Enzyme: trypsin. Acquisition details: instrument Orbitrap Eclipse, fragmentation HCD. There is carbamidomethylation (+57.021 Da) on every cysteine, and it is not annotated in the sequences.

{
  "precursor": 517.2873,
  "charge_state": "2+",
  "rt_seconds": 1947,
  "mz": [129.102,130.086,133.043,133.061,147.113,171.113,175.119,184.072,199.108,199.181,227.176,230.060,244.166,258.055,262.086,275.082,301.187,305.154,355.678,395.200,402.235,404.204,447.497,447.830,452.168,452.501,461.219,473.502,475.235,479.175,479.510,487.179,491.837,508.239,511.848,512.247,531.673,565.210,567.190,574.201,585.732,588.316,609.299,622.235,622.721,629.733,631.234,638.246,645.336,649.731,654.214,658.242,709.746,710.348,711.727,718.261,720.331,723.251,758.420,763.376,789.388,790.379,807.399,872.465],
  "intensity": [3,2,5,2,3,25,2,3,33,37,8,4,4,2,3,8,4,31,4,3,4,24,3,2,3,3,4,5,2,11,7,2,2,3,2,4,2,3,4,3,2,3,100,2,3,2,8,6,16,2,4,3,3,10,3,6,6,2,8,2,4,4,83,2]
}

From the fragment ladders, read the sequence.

Precursor m/z = 517.2873, charge = 2+, neutral mass = 1032.560 Da.

y ladder from the C-terminus, baseline water + proton = 19.018:
y1 175.119: +156.101 = R
y(n) 512.247: +337.128 = a gap, not read here
y(n) 609.299: +97.052 = P
y(n) 710.348: +101.049 = T
y(n) 807.399: +97.051 = P
MH+ minus the last y ion: 226.17 = tentatively L/I + L/I

So far the sequence reads [226.17 Da]PTP[337.128 Da]R, with masses in place of the unread parts.

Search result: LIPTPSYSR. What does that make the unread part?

226.17: LI, 226.168 by calculation
337.128: SYS, 337.127 by calculation
The peptide's calculated mass is 1032.560 Da.

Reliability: 0.99
Ion assignments: 175.119 -> y(1), 512.247 -> y(4), 609.299 -> y(5), 305.154 -> y(5)^2, 710.348 -> y(6), 355.678 -> y(6)^2, 807.399 -> y(7), 404.204 -> y(7)^2, 227.176 -> b(2), 789.388 -> y(7)-18, 790.379 -> y(7)-17, 395.200 -> y(7)-18^2, 199.181 -> a(2), 171.113 -> int PT-28, 199.108 -> int PT
Probable second peptide in the scan: CNIGWTGPK (2+), giving 147.113 -> y(1), 244.166 -> y(2), 275.082 -> b(2), 301.187 -> y(3), 402.235 -> y(4), 588.316 -> y(5), 645.336 -> y(6), 758.420 -> y(7), 872.465 -> y(8)